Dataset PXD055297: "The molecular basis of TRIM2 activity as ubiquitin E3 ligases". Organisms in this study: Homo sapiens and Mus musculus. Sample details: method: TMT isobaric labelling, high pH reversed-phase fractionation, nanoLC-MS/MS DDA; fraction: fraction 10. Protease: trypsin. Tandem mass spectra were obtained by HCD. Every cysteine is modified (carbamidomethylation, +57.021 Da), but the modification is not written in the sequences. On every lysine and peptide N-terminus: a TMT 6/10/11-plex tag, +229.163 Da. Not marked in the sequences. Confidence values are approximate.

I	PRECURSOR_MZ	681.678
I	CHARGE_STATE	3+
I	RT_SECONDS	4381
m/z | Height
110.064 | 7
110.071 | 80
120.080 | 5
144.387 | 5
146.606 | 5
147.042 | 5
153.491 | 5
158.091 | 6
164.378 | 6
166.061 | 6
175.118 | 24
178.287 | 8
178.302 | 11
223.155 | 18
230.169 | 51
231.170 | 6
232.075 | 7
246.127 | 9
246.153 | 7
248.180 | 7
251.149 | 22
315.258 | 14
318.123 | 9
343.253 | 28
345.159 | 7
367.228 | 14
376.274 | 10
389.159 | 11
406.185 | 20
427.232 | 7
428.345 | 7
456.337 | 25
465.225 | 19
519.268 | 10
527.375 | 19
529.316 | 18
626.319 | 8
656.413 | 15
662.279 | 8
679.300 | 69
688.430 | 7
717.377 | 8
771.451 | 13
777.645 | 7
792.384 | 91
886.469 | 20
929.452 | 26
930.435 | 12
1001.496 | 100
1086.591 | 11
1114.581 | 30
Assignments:
110.071,immonium H
158.091,y1-NH3
175.118,y1
223.155,int. LH-CO
230.169,intact tag
231.170,intact tag isotope
232.075,int. AC
251.149,int. LH
315.258,a1
318.123,y2-NH3
343.253,b1
345.159,int. CLA
389.159,y3-NH3
406.185,y3
428.345,a2
456.337,b2
465.225,y7 2+
519.268,y4
527.375,b3
626.319,b9 2+
656.413,b4
662.279,y5-NH3
679.300,y5
771.451,b5
792.384,y6
886.469,b6
1001.496,b7
1086.591,a8
1114.581,b8
ID: LLAEDDDLHLCLACR
Probability: 99%
Modified residues: only the fixed ones
Calculated mass: 2042.0128 Da
Intensity explained: 79%
Bond coverage: 13 of 14
From protein: 3-keto-steroid reductase/17-beta-hydroxysteroid dehydrogenase 7 (Hsd17b7, O88736)
Protein positions: 22-36
Species: Mus musculus
Stretches of unproven order: A13-C14